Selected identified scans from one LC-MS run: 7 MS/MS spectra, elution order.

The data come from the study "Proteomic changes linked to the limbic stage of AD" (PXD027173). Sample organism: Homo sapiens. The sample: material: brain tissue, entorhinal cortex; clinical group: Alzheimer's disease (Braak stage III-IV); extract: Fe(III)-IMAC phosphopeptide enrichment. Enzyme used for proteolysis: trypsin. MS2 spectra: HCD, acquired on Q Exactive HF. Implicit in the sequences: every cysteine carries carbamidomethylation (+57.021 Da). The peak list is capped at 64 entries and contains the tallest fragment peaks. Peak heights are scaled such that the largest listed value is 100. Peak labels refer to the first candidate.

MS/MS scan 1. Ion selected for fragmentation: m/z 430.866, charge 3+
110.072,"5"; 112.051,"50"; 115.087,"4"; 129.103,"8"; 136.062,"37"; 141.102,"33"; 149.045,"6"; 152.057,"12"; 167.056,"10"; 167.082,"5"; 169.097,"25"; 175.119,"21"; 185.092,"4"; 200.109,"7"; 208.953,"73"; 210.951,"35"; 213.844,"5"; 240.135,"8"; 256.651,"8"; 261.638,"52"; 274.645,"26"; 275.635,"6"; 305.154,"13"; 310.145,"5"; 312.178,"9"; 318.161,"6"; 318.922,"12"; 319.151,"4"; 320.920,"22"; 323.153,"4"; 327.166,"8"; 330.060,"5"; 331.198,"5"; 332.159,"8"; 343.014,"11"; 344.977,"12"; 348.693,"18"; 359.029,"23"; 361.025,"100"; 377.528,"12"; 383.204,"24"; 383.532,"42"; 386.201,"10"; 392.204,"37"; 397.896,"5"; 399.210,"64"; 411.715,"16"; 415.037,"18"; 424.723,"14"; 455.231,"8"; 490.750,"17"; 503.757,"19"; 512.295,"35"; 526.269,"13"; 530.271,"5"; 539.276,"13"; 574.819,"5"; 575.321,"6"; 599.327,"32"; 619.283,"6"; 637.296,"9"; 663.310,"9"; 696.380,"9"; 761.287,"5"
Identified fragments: 175.119 y1 +R, 312.178 y2 +H, 399.210 y3 +S, 200.109 y3^2+, 512.295 y4 +L, 256.651 y4^2+, 599.327 y5 +S, 696.380 y6 +P, 348.693 y6^2+, 169.097 b2 +PA, 240.135 b3 +A, 327.166 b4 +S, 383.204 y7-H3PO4^2+, 761.287 b8-H2O, 141.102 a2, 110.072 immonium H
Proposed peptide: PAASTS(+79.97)PSLSHR [0.95]
Specificity: one end was not made by the enzyme

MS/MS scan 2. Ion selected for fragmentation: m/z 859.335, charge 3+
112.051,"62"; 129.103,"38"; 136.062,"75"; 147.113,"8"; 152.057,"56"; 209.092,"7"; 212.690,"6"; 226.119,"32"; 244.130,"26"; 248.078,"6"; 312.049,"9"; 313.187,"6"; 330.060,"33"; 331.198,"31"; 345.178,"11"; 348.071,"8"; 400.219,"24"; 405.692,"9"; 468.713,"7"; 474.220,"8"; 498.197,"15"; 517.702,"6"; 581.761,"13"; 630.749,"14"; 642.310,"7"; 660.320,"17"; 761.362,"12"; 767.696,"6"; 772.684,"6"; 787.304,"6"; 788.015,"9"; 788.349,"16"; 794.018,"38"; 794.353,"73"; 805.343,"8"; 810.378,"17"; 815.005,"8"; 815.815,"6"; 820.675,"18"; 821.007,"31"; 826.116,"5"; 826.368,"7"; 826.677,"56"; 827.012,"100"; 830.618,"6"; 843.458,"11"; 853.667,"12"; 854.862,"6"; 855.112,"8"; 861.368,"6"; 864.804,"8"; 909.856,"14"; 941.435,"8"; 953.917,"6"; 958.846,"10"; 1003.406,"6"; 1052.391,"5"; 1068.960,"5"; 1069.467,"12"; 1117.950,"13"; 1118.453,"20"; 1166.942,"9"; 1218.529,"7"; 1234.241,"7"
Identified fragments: 147.113 y1 +K, 331.198 y3 +PS, 498.197 y4 +S(+79.97), 810.378 y7 +PSK, 405.692 y7^2+, 517.702 y9^2+ +GS(+79.97), 630.749 y11^2+ +PE, 864.804 y15^2+, 958.846 y17^2+ +TS, 1166.942 y21^2+, 244.130 b2 +DK, 345.178 b3 +T, 474.220 b4 +E, 660.320 b6 +SV, 761.362 b7 +T, 129.103 y1-H2O, 313.187 y3-H2O, 400.219 y4-H3PO4, 468.713 y9-H3PO4^2+, 581.761 y11-H3PO4^2+, 787.304 y14-H3PO4^2+, 815.815 y15-H3PO4^2+, 909.856 y17-H3PO4^2+, 1117.950 y21-H3PO4^2+, 226.119 b2-H2O, 642.310 b6-H2O, 1218.529 b12-H3PO4, 826.677 precursor-H3PO4^3+, 853.667 precursor-NH3^3+, 827.012 precursor-H3PO4^3+ isotope, 1118.453 y21-H3PO4^2+ isotope
Proposed peptide: DKTESVTSGPM(+15.99)S(+79.97)PEGS(+79.97)PSKS(+79.97)PSK [0.90]

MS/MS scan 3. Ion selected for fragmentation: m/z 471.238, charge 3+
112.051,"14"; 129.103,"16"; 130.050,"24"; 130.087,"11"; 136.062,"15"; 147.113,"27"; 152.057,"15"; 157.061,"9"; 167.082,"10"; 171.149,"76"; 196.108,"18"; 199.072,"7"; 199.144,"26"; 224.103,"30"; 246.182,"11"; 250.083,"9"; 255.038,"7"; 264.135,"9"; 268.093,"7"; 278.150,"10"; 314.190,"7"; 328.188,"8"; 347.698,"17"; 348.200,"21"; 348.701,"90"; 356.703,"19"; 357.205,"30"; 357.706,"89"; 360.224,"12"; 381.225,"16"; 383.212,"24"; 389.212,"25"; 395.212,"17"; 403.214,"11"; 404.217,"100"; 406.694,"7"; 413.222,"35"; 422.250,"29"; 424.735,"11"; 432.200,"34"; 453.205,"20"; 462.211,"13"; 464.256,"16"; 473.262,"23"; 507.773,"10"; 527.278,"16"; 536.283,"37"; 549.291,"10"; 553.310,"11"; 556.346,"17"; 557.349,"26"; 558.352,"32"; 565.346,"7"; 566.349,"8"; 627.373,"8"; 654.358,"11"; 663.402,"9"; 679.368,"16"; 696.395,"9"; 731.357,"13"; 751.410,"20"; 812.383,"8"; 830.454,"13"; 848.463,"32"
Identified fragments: 147.113 y1 +K, 381.225 y3 +PH, 553.310 y5 +TA, 654.358 y6 +T, 751.410 y7 +P, 848.463 y8 +P, 424.735 y8^2+, 473.262 y9^2+ +P, 199.144 b2 +VV, 129.103 y1-H2O, 130.087 y1-NH3, 536.283 y5-NH3, 830.454 y8-H2O, 464.256 y9-H2O^2+, 507.773 y10-H3PO4^2+, 171.149 a2
Proposed peptide: VVTS(+79.97)PPPTTAPHK [0.98]
Specificity: one end was not made by the enzyme

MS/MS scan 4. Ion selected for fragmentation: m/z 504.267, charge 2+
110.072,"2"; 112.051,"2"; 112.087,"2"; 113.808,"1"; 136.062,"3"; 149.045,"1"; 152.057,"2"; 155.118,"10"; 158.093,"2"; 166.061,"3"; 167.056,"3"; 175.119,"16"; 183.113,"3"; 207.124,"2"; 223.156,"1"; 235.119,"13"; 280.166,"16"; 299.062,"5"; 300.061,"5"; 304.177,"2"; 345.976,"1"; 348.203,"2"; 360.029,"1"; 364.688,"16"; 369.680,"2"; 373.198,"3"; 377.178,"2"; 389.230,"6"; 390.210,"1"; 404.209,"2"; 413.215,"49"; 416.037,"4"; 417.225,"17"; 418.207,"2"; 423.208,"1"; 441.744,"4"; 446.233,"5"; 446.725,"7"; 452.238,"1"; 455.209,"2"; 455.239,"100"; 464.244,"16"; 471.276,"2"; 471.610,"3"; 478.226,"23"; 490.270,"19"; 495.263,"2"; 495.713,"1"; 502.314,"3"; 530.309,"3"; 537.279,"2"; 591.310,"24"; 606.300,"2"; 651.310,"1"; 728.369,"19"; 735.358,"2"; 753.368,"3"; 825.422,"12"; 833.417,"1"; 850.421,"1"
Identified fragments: 175.119 y1 +R, 377.178 y3 +SD, 478.226 y4 +T, 591.310 y5 +I, 728.369 y6 +H, 364.688 y6^2+, 825.422 y7 +P, 413.215 y7^2+, 183.113 b2 +S(-18.01)I, 280.166 b3 +P, 417.225 b4 +H, 530.309 b5 +I, 833.417 b8 +TSD, 158.093 y1-NH3, 404.209 y7-H2O^2+, 155.118 a2, 389.230 a4, 502.314 a5, 495.263 precursor-H2O^2+, 207.124 PH-CO internal, 235.119 PH internal, 348.203 IPH internal, 651.310 PHITSD internal, 110.072 immonium H, 112.087 immonium R-NH3
Proposed peptide: S(-18.01)IPHITSDR [0.90]

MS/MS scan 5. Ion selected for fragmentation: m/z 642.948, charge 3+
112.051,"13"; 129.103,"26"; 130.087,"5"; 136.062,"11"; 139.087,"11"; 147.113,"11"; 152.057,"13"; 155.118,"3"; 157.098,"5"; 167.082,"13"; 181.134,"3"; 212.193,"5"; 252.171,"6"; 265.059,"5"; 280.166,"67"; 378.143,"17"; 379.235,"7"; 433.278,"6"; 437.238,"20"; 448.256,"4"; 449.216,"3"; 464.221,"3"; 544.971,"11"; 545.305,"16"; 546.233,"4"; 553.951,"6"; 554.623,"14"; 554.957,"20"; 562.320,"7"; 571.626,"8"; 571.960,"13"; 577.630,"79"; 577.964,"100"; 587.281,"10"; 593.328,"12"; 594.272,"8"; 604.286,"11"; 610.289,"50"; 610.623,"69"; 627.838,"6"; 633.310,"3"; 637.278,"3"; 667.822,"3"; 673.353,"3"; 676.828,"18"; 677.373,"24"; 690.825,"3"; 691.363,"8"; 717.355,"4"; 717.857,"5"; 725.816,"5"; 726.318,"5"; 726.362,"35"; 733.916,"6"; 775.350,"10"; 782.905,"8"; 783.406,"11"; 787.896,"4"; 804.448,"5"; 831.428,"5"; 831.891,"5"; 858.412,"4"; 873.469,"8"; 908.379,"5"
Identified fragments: 147.113 y1 +K, 433.278 y4 +GTK, 562.320 y5 +E, 691.363 y6 +E, 804.448 y7 +L, 725.816 y12^2+, 775.350 y13^2+ +V, 831.891 y14^2+ +L, 587.281 y15^3+ +P, 265.059 b2 +S(+79.97)P, 378.143 b3 +L, 129.103 y1-H2O, 130.087 y1-NH3, 673.353 y6-H2O, 873.469 y8-H3PO4, 437.238 y8-H3PO4^2+, 593.328 y11-H3PO4^2+, 633.310 y11-H2O^2+, 676.828 y12-H3PO4^2+, 726.362 y13-H3PO4^2+, 782.905 y14-H3PO4^2+, 831.428 y15-H3PO4^2+, 167.082 b2-H3PO4, 280.166 b3-H3PO4, 379.235 b4-H3PO4, 546.233 b5-H3PO4, 858.412 b8-H3PO4, 610.289 precursor-H3PO4^3+, 637.278 precursor-NH3^3+, 610.623 precursor-H3PO4^3+ isotope, 726.318 y12^2+ isotope, 783.406 y14-H3PO4^2+ isotope
Proposed peptide: S(+79.97)PLVS(+79.97)PSKS(+79.97)LEEGTKK [0.95]

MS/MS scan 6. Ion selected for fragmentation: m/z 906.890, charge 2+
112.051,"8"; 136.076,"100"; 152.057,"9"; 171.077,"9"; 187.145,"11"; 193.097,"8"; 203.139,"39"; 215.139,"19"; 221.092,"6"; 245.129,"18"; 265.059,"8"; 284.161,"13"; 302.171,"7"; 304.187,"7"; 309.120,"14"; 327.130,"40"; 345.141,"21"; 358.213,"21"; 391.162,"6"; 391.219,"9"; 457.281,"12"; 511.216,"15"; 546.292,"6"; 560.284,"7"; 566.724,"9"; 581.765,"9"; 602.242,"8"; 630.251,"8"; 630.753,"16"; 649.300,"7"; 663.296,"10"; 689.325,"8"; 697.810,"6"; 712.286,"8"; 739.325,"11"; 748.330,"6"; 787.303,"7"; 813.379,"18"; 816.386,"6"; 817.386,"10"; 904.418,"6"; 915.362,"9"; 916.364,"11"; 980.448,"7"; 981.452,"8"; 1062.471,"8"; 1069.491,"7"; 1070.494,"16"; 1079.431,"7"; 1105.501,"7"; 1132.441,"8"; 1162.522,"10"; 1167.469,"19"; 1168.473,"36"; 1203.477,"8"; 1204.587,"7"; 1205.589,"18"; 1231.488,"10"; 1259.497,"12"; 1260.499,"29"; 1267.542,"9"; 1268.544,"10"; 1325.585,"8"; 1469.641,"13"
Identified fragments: 203.139 y2 +LA, 304.187 y3 +T, 391.219 y4 +S, 1204.587 y12, 345.141 b3 +ESQ, 1259.497 b12, 327.130 b3-H2O, 511.216 b5-H3PO4, 904.418 b9-H3PO4, 284.161 STL-H2O internal, 302.171 STL internal, 136.076 immonium Y
Proposed peptide: ESQPS(+79.97)PPAQEAGYSTLA [0.85]
Specificity: one end was not made by the enzyme

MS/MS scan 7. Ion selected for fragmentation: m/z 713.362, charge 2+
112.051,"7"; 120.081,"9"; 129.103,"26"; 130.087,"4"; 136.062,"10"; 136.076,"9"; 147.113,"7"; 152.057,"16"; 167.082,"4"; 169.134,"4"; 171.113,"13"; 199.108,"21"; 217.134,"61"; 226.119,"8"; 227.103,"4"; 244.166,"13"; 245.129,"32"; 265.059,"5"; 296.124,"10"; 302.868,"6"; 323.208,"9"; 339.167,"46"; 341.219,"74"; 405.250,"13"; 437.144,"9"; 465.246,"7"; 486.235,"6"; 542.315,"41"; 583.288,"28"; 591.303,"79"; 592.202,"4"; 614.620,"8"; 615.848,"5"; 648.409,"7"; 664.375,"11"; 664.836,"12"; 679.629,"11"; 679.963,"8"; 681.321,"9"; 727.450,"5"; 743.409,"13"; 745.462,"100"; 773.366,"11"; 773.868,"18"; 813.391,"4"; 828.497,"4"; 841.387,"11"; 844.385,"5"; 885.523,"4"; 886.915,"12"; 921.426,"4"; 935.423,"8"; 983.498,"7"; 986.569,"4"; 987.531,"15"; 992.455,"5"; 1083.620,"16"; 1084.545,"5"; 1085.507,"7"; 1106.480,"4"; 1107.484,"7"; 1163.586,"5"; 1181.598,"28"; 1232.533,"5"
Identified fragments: 147.113 y1 +K, 244.166 y2 +P, 341.219 y3 +P, 648.409 y6 +PPL, 745.462 y7 +P, 983.498 y9 +GT(+79.97), 1084.545 y10 +T, 1181.598 y11 +P, 591.303 y11^2+, 664.836 y12^2+ +F, 245.129 b2 +PF, 1085.507 b10, 129.103 y1-H2O, 130.087 y1-NH3, 323.208 y3-H2O, 828.497 y8-H3PO4, 885.523 y9-H3PO4, 986.569 y10-H3PO4, 1083.620 y11-H3PO4, 1163.586 y11-H2O, 542.315 y11-H3PO4^2+, 615.848 y12-H3PO4^2+, 583.288 b6-H3PO4, 987.531 b10-H3PO4, 217.134 a2, 664.375 precursor-H3PO4^2+, 171.113 PT-CO internal, 199.108 PT internal, 405.250 PPPL internal, 437.144 PTGT(+79.97) internal, 120.081 immonium F
Proposed peptide: PFPTGT(+79.97)PPPLPPK [0.99]